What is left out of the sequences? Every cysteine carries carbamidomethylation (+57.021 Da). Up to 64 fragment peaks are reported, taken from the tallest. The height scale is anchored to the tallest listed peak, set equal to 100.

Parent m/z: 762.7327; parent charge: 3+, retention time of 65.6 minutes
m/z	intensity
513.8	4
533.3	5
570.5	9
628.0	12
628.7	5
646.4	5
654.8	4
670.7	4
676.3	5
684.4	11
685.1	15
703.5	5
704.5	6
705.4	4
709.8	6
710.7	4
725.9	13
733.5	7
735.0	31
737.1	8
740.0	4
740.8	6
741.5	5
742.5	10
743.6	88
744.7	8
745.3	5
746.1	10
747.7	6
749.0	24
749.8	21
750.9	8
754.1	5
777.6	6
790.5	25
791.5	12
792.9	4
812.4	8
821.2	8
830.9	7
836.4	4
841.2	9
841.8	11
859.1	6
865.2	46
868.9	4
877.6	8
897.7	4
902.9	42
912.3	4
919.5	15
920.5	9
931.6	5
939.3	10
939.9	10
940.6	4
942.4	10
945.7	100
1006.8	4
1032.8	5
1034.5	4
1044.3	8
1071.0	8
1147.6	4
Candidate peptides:
#1 AKVKLEQQVDDLEGSLEQEK 99%
Mods: none | Elemental formula: C97H164N26O37 | Calculated mass: 2285.1751 Da | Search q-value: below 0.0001 | Protein: Myosin-7 (Myh7, Q91Z83) | Location: 1023-1042 | Organism: Mus musculus | Measured neutral mass: 2285.176 Da
Explained peaks: 533.3 is y4; 646.4 is y5; 790.5 is y7; 919.5 is y8; 1147.6 is y10; 745.3 is y13(2+); 1044.3 is y18(2+); 570.5 is b10(2+); 628.0 is b11(2+); 684.4 is b12(2+); 749.0 is b13(2+); 777.6 is b14(2+); 877.6 is b16(2+); 942.4 is b17(2+); 1071.0 is b19(2+); 791.5 is y7 iso1; 920.5 is y8 iso1

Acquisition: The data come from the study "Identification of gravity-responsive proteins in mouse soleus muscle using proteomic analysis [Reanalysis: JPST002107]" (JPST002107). Sampled organism(s): Mus musculus. Conditions of this sample: strain: C57BL/6J; material: soleus muscle; treatment: hypergravity. The proteins were cleaved with trypsin. MS used: LTQ Orbitrap Elite. Fragment masses are of low resolution, good to about 0.5 m/z.